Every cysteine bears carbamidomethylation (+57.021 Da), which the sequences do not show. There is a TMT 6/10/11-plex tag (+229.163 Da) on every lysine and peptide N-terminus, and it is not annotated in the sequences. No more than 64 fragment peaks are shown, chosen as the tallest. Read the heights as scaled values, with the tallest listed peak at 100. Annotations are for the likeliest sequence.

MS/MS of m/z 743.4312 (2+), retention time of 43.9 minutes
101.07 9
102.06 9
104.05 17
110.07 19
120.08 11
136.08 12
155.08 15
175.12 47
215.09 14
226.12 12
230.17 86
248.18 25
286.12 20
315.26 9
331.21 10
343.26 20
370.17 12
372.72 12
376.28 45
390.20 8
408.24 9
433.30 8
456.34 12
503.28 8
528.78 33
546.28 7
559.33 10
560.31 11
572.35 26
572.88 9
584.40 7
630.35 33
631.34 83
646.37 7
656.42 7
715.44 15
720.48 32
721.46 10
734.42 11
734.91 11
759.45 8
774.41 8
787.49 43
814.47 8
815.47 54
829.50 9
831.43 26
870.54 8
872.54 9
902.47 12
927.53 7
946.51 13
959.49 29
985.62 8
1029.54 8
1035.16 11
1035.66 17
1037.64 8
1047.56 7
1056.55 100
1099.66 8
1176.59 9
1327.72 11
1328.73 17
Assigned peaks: y1 +R = 175.12; y8 = 927.53; b3 +ETV = 559.33; b4 +S = 646.37; b5 +I = 759.45; b6 +L = 872.54; b7 +L = 985.62; b8 +N = 1099.66; y3-17 = 370.17; a1 = 331.21; p-18^2 = 734.42; p-17^2 = 734.91; Imm-E = 102.06; cleaved tag = 230.17
Proposed peptide: ETVSILLNPDR, 85%
Formula: C62[13C]4H113N16[15N]O21
Monoisotopic mass: 1484.8401 Da
Precursor error: +5.2 ppm
Intensity explained: 20%
Bond coverage: 7 of 10
From protein: Transient receptor potential cation channel, subfamily C, member 4 associated protein (Trpc4ap, A6KI52)
Location: 763-773
Organism: Rattus norvegicus
Observed mass: 1484.848 Da
Order taken from the database: E1-V3, P9-D10

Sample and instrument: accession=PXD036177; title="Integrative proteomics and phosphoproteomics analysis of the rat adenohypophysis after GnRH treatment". The sample was obtained from Rattus norvegicus. Conditions of this sample: material: adenohypophysis; multiplexed conditions: negative control and GnRH (gonadorelin) treated. Proteins were digested with trypsin. MS instrument: Q Exactive HF | fragmentation: HCD.